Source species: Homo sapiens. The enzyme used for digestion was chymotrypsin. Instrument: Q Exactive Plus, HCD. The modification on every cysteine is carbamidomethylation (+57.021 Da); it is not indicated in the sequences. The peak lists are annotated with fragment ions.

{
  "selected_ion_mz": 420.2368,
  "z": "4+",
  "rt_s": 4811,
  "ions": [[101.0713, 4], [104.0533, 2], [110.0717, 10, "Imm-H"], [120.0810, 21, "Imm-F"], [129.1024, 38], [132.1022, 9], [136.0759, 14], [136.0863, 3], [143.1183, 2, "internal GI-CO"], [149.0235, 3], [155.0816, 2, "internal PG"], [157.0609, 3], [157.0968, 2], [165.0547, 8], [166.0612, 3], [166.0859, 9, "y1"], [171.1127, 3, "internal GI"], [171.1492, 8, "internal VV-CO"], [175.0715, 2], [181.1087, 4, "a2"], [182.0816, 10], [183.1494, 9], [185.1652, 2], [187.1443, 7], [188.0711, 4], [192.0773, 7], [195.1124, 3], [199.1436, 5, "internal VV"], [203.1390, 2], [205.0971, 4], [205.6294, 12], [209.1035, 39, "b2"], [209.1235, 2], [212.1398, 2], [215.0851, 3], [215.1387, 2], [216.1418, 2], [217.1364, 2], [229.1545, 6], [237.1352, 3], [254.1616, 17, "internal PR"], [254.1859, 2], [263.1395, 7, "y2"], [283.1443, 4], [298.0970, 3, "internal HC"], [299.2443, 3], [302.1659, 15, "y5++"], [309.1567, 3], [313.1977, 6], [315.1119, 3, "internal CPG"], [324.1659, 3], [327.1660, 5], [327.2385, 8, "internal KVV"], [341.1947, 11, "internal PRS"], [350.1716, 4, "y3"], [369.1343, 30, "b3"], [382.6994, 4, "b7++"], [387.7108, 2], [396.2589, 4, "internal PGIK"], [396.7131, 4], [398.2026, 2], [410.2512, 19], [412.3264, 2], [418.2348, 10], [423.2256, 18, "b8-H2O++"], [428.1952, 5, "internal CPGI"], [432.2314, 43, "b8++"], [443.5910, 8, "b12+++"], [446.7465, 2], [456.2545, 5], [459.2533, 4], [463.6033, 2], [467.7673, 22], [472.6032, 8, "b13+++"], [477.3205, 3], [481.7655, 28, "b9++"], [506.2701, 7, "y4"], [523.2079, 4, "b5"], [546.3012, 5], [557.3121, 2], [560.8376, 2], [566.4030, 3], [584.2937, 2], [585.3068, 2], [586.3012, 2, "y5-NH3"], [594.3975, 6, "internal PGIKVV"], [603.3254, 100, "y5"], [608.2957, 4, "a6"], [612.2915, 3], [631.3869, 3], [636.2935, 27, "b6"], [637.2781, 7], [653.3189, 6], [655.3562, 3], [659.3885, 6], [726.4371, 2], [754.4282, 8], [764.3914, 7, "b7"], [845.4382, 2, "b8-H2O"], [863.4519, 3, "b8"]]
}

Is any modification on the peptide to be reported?
No, none.

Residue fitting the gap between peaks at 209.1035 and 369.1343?
For a gap of 160.0308, the match is cysteine (C) with carbamidomethylation, with residue mass 160.0306.

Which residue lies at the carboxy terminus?
Residue: phenylalanine (F).

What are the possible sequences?
#1 AHCPGIKVVIPRSPF (secure, 99%)

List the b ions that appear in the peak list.
b2, b3, b5, b6, b7, b8, b9, b12 and b13.